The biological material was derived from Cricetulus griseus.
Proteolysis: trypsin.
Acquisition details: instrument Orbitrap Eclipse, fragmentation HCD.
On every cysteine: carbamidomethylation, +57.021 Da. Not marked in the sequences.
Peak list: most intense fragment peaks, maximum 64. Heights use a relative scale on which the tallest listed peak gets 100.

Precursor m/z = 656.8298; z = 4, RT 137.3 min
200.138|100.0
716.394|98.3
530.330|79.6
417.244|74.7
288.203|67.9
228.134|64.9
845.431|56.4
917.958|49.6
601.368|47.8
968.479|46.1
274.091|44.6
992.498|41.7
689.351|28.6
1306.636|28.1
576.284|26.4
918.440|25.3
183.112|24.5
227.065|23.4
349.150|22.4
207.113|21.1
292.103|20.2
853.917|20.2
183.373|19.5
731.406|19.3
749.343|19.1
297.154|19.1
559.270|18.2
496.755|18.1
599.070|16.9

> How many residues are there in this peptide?
Peptide length = 22 residues.

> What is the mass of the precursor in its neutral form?
2623.290 Da, found by subtracting 1.00728 from the m/z and multiplying the difference by 4.

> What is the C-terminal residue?
R (arginine).

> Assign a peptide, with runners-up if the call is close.
NLSFNITEDELKEVFEDALEIR [near certain]

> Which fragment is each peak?
y2 at 288.203; y3 at 417.244; y4 at 530.330; y5 at 601.368; y6 at 716.394; y7 at 845.431; y8 at 992.498; y8 2+ at 496.755; y12 2+ at 731.406; y15 2+ at 917.958; y16 2+ at 968.479; b2 at 228.134; b5 at 576.284; b6 at 689.351; b3-H2O at 297.154; a2 at 200.138; int(SFN) at 349.150

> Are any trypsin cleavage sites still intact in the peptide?
Uncut after K12; total 1.

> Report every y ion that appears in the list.
y2, y3, y4, y5, y6, y7, y8, y12, y15 and y16.

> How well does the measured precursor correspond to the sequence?
Compared with the calculated m/z (656.8327), the error amounts to -4.4 ppm.

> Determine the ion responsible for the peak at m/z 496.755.
That peak, m/z 496.755, is y8 2+: the last 8 residues (FEDALEIR), charge 2+.